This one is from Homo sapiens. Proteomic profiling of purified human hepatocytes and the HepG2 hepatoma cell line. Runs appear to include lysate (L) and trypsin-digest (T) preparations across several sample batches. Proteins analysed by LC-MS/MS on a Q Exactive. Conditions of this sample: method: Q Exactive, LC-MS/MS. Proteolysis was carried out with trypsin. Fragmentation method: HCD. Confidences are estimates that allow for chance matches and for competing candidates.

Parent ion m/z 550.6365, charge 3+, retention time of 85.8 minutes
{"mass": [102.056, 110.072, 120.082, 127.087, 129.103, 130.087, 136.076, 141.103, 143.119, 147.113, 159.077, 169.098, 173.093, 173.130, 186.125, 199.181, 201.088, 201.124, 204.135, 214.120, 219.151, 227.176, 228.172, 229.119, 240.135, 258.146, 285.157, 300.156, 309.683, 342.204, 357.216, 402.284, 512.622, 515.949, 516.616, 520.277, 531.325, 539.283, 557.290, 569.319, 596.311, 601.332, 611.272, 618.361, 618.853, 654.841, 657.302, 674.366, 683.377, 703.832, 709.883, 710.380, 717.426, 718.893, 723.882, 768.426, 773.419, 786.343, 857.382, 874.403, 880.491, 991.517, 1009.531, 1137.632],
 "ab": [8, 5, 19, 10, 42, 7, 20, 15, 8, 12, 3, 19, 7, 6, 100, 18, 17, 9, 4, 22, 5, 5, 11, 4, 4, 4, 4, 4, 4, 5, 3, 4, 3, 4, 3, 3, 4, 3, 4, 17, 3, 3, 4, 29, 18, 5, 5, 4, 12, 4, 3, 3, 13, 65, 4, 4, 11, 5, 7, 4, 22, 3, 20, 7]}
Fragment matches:
147.113: y1+ +K
402.284: y3+ +RV
531.325: y4+ +E
618.361: y5+ +S
309.683: y5++
717.426: y6+ +V
880.491: y7+ +Y
1009.531: y8+ +E
1137.632: y9+ +K
569.319: y9++
618.853: y10++ +V
683.377: y11++ +E
718.893: y12++ +A
768.426: y13++ +V
512.622: y13+++
214.120: b2+ +NV
285.157: b3+ +A
129.103: y1-H2O+
130.087: y1-NH3+
228.172: y2-H2O+
601.332: y5-NH3+
991.517: y8-H2O+
674.366: y11-H2O++
709.883: y12-H2O++
710.380: y12-NH3++
186.125: a2+
173.093: internal AE-CO
201.088: internal AE
201.124: internal EV-CO
229.119: internal EV
240.135: internal KE-H2O
258.146: internal KE
300.156: internal VAE
357.216: internal EVK
520.277: internal VKEY
102.056: Imm-E
136.076: Imm-Y
Call: NVAEVKEYVSERVK, confident
Mods: none | Molecular formula: C72H120N20O24 | Error: +5.6 ppm | Organism: Homo sapiens | Observed mass: 1648.888 Da